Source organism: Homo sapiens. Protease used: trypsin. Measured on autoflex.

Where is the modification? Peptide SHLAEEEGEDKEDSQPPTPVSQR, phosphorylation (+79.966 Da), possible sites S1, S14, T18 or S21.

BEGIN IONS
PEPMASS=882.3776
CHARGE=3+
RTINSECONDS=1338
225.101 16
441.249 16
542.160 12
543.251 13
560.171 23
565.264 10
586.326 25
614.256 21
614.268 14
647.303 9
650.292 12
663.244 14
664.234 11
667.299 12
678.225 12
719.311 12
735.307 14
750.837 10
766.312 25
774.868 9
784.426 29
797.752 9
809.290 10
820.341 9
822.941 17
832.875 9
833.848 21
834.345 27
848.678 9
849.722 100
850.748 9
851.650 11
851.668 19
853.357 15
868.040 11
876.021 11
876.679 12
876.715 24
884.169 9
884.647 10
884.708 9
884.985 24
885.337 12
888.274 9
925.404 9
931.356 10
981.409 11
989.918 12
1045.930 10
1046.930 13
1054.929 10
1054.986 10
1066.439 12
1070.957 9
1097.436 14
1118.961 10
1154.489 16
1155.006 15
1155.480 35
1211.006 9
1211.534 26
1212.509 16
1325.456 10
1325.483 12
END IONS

Site: S14. Peptide: SHLAEEEGEDKEDS(+79.97)QPPTPVSQR. Evidence: y8++ at 441.249, y7 at 784.426 and b16++ at 931.356. Fits S14. Does not fit T18. Placement on S14 fits y8++ at 441.249, y5 at 586.326 and y7 at 784.426; placement on S21 does not. S14 fits b2 at 225.101, b8 at 853.357 and y20++ at 1154.489; the alternative, S1, fails to.

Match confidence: almost certain
Assignments: {"y5": 586.326, "y7": 784.426, "y8++": 441.249, "y13++": 774.868, "y16++": 925.404, "y17++": 989.918, "y19++": 1118.961, "y20++": 1154.489, "y21++": 1211.006, "b2": 225.101, "b6": 667.299, "b8": 853.357, "b10": 1097.436, "b13++": 735.307, "b16++": 931.356, "y18-NH3++": 1045.930, "b15-H3PO4++": 833.848, "b18-H3PO4++": 981.409, "p-H3PO4+++": 849.722, "p-NH3+++": 876.715, "b15-H3PO4++ iso1": 834.345}